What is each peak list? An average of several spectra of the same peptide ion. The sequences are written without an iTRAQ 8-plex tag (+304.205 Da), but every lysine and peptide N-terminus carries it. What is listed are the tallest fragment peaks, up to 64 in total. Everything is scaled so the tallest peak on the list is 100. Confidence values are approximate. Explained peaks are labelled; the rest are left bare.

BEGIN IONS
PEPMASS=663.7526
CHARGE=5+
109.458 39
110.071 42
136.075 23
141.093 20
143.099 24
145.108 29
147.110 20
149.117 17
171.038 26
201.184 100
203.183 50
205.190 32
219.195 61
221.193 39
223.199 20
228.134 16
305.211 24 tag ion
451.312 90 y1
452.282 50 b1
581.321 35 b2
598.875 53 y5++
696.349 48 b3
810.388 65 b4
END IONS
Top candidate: FEDNFDATSNLNVM(ox)VTPTDKK
Chance of being right: 90%
Other possibilities: none found
Molecular formula: C124[13C]21H232N35[15N]3O47S
Theoretical neutral mass: 3313.7268 Da
Bonds covered: 6 of 20
Organism: Arabidopsis thaliana
Residues the ladder does not order: F5-T16, P17-K20

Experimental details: Species: Arabidopsis thaliana. Spectra were acquired by HCD fragmentation.